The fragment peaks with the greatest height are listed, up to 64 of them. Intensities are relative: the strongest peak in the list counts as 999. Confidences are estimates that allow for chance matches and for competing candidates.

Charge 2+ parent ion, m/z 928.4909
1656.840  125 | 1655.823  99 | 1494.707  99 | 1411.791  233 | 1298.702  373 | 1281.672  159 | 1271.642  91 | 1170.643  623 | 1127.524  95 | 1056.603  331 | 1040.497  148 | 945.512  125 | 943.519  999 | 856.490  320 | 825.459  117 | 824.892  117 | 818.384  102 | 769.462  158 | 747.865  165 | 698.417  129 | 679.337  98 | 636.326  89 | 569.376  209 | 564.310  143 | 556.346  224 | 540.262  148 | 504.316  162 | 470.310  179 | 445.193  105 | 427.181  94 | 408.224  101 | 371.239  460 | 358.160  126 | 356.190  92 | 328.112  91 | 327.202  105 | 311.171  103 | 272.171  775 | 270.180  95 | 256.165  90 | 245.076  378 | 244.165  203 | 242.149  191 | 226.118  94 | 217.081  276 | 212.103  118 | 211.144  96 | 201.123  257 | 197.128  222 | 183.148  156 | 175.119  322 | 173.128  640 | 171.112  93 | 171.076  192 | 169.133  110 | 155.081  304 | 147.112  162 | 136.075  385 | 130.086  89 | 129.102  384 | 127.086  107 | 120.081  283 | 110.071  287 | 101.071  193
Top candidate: TVN[Deamidated]ELQNLSSAEVVVPR [0.99]
Mods: deamidation on N3
Matched intensity: 59%
Measured neutral mass: 1854.967 Da
Residues whose order the peaks leave open: T1-V2, N3-E4
Peak annotations: 943.519: y(9); 272.171: y(2); 173.128: a(2); 1170.643: y(11); 371.239: y(3); 245.076: internal N[Deamidated]E; 1298.702: y(12); 1056.603: y(10); 175.119: y(1); 856.490: y(8); 217.081: internal N[Deamidated]E-CO; 201.123: b(2); 1411.791: y(13); 197.128: internal VP; 569.376: y(5); 101.071: imm Q; 242.149: internal LQ; 470.310: y(4); 1281.672: y(12)-NH3; 769.462: y(7); 540.262: b(5)-H2O; 698.417: y(6); 358.160: internal N[Deamidated]EL; 169.133: internal VP-CO; 445.193: b(4); 427.181: b(4)-H2O; 356.190: internal LQN

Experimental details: Sample organism: Homo sapiens. The sample: run type: fraction series; strain: MHCC97H; material: cells; health: hepatocellular carcinoma; method: Q Exactive, data-dependent LC-MS/MS. Precursor fragmentation: HCD.